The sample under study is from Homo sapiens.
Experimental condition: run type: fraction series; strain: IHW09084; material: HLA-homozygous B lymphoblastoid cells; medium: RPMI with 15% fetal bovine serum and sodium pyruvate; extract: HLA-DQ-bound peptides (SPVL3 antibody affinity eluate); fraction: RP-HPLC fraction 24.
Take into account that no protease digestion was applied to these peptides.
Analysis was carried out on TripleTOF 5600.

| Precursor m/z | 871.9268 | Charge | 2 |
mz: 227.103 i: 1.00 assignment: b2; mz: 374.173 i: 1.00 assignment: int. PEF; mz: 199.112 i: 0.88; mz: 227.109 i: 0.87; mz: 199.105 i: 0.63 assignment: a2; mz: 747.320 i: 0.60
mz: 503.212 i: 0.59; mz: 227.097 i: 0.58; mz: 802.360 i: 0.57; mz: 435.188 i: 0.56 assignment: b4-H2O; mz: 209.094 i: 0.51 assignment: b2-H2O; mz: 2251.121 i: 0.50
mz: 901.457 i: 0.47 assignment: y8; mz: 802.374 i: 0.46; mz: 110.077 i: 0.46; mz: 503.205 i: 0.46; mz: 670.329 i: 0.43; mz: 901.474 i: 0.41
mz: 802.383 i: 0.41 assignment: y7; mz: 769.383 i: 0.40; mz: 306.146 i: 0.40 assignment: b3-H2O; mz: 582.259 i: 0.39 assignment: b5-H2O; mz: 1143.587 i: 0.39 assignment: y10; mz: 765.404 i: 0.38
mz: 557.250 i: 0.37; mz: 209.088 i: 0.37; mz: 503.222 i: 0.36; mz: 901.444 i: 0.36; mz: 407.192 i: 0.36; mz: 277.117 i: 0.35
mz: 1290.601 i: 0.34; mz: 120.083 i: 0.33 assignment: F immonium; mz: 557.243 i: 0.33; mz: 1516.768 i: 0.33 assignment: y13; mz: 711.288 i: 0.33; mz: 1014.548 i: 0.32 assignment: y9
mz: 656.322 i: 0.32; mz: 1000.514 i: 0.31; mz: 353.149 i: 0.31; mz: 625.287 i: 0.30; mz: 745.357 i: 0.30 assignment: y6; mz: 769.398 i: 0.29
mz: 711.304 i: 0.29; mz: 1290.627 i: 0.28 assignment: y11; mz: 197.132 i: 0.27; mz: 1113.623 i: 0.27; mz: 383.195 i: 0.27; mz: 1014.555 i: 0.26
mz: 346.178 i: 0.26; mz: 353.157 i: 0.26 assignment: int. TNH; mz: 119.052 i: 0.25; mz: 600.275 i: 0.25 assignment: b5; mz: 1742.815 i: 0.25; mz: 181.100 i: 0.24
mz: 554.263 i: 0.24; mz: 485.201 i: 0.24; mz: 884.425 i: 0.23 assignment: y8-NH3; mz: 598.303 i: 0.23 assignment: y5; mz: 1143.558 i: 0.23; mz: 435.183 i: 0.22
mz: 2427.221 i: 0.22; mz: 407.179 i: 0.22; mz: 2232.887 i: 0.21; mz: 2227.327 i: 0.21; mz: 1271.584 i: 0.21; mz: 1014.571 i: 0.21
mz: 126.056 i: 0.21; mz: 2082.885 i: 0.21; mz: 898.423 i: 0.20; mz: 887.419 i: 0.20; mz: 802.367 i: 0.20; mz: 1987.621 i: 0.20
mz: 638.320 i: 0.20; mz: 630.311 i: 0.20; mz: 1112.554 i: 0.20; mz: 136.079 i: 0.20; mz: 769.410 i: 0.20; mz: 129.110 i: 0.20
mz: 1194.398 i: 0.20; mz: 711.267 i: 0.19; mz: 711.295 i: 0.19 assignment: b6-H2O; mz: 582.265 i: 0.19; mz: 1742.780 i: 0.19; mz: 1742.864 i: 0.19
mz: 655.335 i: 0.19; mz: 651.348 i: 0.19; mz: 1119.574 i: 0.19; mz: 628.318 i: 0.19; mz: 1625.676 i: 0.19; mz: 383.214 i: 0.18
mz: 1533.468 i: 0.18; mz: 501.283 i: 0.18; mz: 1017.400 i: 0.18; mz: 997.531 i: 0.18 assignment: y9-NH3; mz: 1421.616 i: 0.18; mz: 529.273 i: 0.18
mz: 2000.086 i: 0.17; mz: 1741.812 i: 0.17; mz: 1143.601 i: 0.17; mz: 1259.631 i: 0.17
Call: EPPEFEIVGFTNHIN - 99%
Calculated mass: 1741.8312 Da | Bonds covered: 8 of 14 | Protein: Interferon alpha/beta receptor 2 (IFNAR2, P48551) | Taxon: Homo sapiens | Observed mass: 1741.839 Da